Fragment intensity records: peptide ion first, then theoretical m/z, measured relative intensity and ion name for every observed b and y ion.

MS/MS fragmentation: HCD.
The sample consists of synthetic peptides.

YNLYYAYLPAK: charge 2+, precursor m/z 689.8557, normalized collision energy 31
(278.114 999) b2
(315.203 899) y3
(825.451 370) y7
(391.198 270) b3
(988.514 260) y8
(662.387 200) y6
(428.287 170) y4
(1101.598 160) y9
(147.113 90) y1
(591.350 80) y5
(218.150 50) y2
(1215.641 30) y10
(554.261 20) b4
(788.361 20) b6
(1064.509 20) b8

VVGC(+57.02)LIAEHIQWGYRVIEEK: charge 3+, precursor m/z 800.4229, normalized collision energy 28
(1101.062 999) y18++
(879.452 386) y14++
(936.515 329) y7
(935.994 318) y15++
(992.536 216) y16++
(199.144 193) b2
(993.536 125) y8
(843.934 91) y13++
(276.155 79) y2
(779.412 79) y12++
(1072.552 79) y17++
(732.377 68) b13++
(1062.557 68) b18++
(1150.596 68) y19++
(147.113 57) y1
(529.280 45) b5
(654.341 45) y10++
(1179.616 45) y9
(1307.674 45) y10
(256.166 34) b3
(590.311 23) y9++
(642.364 23) b6
(710.883 23) y11++
(1127.078 23) b19++
(405.198 11) y3
(416.196 11) b4
(979.503 11) b9

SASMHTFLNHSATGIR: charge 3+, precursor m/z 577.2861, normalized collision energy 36
(604.341 999) y6
(517.309 521) y5
(246.108 293) b3
(175.119 271) y1
(159.076 250) b2
(741.400 239) y7
(855.443 228) y8
(446.272 195) y4
(1115.596 163) y10
(608.825 152) y11++
(968.527 152) y9
(371.204 130) y7++
(677.355 130) y12++
(989.451 109) b9
(1216.643 109) y11
(514.208 98) b5
(615.255 87) b6
(345.224 76) y3
(762.324 76) b7
(875.408 76) b8
(428.225 43) y8++
(558.301 43) y10++
(778.370 43) b15++
(786.391 43) y14++
(563.759 33) b10++
(288.203 11) y2
(484.767 11) y9++

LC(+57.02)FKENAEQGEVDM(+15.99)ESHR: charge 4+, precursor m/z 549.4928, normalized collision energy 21
(641.283 999) y16+++
(694.627 533) y17+++
(549.285 466) b4
(538.227 333) y9++
(274.122 266) b2
(602.257 266) y10++
(496.729 133) b8++
(666.778 133) y11++
(560.758 67) b9++

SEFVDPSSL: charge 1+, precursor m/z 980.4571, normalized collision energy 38
(217.082 999) b2
(364.150 310) b3
(403.219 310) y4
(219.134 110) y2
(306.166 100) y3
(132.102 50) y1
(518.246 30) y5
(463.219 20) b4

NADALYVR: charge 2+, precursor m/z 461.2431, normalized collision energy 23
(736.399 999) y6
(186.087 509) b2
(621.372 370) y5
(437.251 360) y3
(550.335 270) y4
(301.114 110) b3
(372.151 110) b4
(807.436 100) y7
(274.187 70) y2
(175.119 50) y1
(485.235 40) b5
(404.222 20) y7++
(311.190 10) y5++

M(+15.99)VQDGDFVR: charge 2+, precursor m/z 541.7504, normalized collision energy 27
(836.390 999) y7
(708.331 480) y6
(247.111 380) b2
(593.304 270) y5
(421.256 150) y3
(375.170 140) b3
(175.119 130) y1
(935.458 110) y8
(274.187 60) y2
(418.698 50) y7++
(490.197 40) b4
(536.283 40) y4
(662.245 10) b6

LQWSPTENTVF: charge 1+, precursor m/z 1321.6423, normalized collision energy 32
(242.150 999) b2
(807.388 559) y7
(515.261 460) b4
(428.229 220) b3
(842.404 100) b7
(894.420 90) y8
(265.155 50) y2
(713.362 50) b6
(1057.495 50) b9
(956.447 30) b8
(166.086 20) y1

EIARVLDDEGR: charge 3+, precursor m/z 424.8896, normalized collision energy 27
(591.237 999) y5
(515.767 799) y9++
(361.183 390) y3
(476.210 380) y4
(232.140 260) y2
(480.249 140) y8++
(704.321 120) y6
(572.309 80) y10++
(175.119 70) y1
(803.389 40) y7
(238.609 20) y4++
(569.341 20) b5

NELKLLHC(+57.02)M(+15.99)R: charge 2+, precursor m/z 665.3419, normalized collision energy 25
(543.799 999) y8++
(619.244 869) y4
(845.412 739) y6
(732.328 649) y5
(357.177 579) b3
(244.093 509) b2
(598.356 490) b5
(711.440 420) b6
(973.507 420) y7
(482.185 330) y3
(487.257 300) y7++
(848.499 250) b7
(175.119 140) y1
(608.320 100) y9++
(485.272 90) b4
(1155.565 80) b9
(1086.591 70) y8
(322.154 50) y2

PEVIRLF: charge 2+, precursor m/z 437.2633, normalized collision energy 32
(776.466 999) y6
(647.424 839) y5
(227.103 320) b2
(548.355 250) y4
(166.086 100) y1
(435.271 70) y3
(298.182 60) b5++
(326.171 40) b3

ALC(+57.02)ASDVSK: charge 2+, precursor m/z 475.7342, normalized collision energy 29
(766.340 999) y7
(606.309 470) y6
(383.674 440) y7++
(185.128 280) b2
(535.272 250) y5
(234.145 120) y2
(333.213 100) y3
(345.159 100) b3
(440.216 100) y8++
(448.240 50) y4
(147.113 40) y1
(879.424 20) y8

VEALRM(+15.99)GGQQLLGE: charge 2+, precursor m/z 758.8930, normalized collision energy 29
(543.772 999) b10++
(600.314 490) b11++
(1199.620 310) b11
(1086.536 280) b10
(229.118 180) b2
(318.166 180) y3
(958.477 180) b9
(205.082 160) y2
(479.742 120) b9++
(300.155 110) b3
(148.060 80) y1
(569.341 70) b5
(830.419 60) b8
(431.250 50) y4
(716.376 50) b6
(656.856 40) b12++
(1288.668 40) y12
(413.239 30) b4
(559.309 30) y5
(773.397 30) b7
(1104.547 30) y10
(1312.704 30) b12
(1217.631 20) y11